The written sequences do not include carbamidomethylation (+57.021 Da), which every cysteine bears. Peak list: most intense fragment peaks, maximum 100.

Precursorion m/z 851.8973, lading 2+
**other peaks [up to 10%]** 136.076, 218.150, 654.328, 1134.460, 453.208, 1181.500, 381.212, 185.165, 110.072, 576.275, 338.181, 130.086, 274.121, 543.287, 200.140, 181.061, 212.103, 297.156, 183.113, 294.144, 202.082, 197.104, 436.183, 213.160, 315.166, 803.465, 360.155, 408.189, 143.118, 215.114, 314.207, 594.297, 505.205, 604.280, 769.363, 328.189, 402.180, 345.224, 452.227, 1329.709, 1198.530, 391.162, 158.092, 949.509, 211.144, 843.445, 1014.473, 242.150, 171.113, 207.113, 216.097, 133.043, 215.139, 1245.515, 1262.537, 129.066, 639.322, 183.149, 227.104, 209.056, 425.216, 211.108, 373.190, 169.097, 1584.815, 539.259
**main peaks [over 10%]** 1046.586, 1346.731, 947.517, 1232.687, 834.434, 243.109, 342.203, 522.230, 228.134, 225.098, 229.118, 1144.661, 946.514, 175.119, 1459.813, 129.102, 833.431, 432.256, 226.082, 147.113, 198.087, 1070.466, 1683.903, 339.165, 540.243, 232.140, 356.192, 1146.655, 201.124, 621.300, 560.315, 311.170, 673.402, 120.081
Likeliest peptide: LDIVQSM[Oxidation]MDCLYAK 0.50 / LDIVQSMM[Oxidation]DCLYAK 0.35
Precursor neutral mass: 1701.780 Da
Fragment ions, taking the likeliest candidate:
m/z 129.102: y_1-H2O
m/z 130.086: y_1-NH3
m/z 133.043: immonium C(cam)
m/z 136.076: immonium Y
m/z 147.113: y_1
m/z 200.140: y_2-H2O
m/z 201.124: a_2
m/z 211.108: b_2-H2O
m/z 218.150: y_2
m/z 229.118: b_2
m/z 314.207: a_3
m/z 342.203: b_3
m/z 381.212: y_3
m/z 654.328: y_5
m/z 769.363: y_6
m/z 1070.466: y_9-CH4SO
m/z 1134.460: y_9
m/z 1198.530: y_10-CH4SO
m/z 1262.537: y_10

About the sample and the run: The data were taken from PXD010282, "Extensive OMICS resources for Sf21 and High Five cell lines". The study's record names Spodoptera frugiperda and Trichoplusia ni. Proteogenomic resource study building genome assemblies and gene predictions for the insect cell lines Sf21 (Spodoptera frugiperda) and High Five (Trichoplusia ni). Deep proteomes of each cell line were acquired to validate predicted genes; there is no experimental treatment. Recorded for this sample: strain: Sf21; material: cells; extract: tryptic peptides, high pH reversed-phase prefractionated; method: MaxQuant Andromeda peak list, HCD FTMS. The digestion used trypsin. Where isotope peaks gave a fragment's charge, it was converted to its singly charged m/z.